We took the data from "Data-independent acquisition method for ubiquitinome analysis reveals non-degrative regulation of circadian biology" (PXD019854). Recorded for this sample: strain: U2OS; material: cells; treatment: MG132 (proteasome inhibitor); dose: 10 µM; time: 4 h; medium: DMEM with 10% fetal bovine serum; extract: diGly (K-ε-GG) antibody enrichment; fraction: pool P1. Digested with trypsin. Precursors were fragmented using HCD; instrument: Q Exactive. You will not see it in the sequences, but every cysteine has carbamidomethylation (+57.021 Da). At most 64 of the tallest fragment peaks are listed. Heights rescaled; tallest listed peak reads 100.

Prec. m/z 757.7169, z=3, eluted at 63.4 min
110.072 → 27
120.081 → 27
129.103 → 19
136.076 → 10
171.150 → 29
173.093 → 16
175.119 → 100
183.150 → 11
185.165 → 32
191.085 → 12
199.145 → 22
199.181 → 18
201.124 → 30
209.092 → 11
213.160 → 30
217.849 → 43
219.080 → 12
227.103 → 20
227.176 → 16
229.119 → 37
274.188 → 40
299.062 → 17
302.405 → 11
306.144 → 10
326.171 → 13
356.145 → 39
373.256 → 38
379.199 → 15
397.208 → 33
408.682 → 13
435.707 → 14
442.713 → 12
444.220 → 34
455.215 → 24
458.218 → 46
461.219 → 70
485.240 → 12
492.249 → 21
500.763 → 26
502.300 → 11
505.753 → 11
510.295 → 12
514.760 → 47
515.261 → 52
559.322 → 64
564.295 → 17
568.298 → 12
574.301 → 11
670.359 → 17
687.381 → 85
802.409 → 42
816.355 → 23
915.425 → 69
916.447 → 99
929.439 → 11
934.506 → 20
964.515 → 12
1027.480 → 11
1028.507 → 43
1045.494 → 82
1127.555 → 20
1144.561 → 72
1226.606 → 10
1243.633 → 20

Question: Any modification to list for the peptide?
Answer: Reportable modification: yes; oxidation on M1 and a diglycine remnant of ubiquitin on K3.

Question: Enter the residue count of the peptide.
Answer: 19 residues in total.

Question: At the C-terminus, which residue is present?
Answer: Arginine, R.

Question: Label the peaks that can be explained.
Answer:
| m/z | ion |
|---|---|
| 171.150 | VV-CO internal |
| 175.119 | y1 |
| 185.165 | VL-CO internal |
| 191.085 | a2 |
| 199.145 | VV internal |
| 201.124 | EV-CO internal |
| 209.092 | PE-H2O internal |
| 213.160 | VL internal |
| 219.080 | b2 |
| 227.103 | PE internal |
| 229.119 | EV internal |
| 274.188 | y2 |
| 356.145 | PEE internal |
| 373.256 | y3 |
| 408.682 | b6^2 |
| 455.215 | PEEV internal |
| 458.218 | b7^2 |
| 461.219 | b3 |
| 502.300 | y4 |
| 505.753 | b8-H2O^2 |
| 514.760 | b8^2 |
| 515.261 | b8^2 13C |
| 559.322 | y5 |
| 564.295 | b9^2 |
| 568.298 | PEEVL internal |
| 670.359 | y6-NH3 |
| 687.381 | y6 |
| 802.409 | y7 |
| 816.355 | b6 |
| 915.425 | b7 |
| 916.447 | y8 |
| 964.515 | b8-CH4SO |
| 1027.480 | y9-H2O |
| 1028.507 | b8 |
| 1045.494 | y9 |
| 1144.561 | y10 |
| 1226.606 | y11-NH3 |
| 1243.633 | y11 |

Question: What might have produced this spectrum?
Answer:
1) M(+15.99)AK(+114.04)PEEVLVVENDQGEVVR: 99%

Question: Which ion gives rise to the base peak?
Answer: It is y1 at m/z 175.119: the last residue (R), charge 1+.

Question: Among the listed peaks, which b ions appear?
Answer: b2, b3, b6, b7, b8 and b9.

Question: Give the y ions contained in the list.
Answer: y1, y2, y3, y4, y5, y6, y7, y8, y9, y10 and y11.